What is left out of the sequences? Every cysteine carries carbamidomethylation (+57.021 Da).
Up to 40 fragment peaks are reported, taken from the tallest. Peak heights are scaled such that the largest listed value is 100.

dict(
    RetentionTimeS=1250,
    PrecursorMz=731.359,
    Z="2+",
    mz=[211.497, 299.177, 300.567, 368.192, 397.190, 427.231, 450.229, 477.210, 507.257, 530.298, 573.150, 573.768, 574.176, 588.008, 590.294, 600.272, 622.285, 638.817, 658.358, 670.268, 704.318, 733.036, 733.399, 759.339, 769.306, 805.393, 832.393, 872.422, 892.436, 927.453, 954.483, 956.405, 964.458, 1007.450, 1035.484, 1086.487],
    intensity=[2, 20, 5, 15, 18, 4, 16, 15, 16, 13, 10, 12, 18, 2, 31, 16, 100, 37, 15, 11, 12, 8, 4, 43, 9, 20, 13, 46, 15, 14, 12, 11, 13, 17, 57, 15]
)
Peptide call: NALQYIHDGSSTR, firm
Formula: C61H96N20O22
Bonds covered: 8 of 12
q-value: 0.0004
Precursor neutral mass: 1460.703 Da
Annotation: 450.229 is y4, 507.257 is y5, 622.285 is y6, 759.339 is y7, 872.422 is y8, 1035.484 is y9, 638.817 is y11++, 299.177 is b3, 427.231 is b4, 590.294 is b5, 573.768 is y10-NH3++

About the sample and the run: Proteins were proteolysed with trypsin. Run on Q Exactive.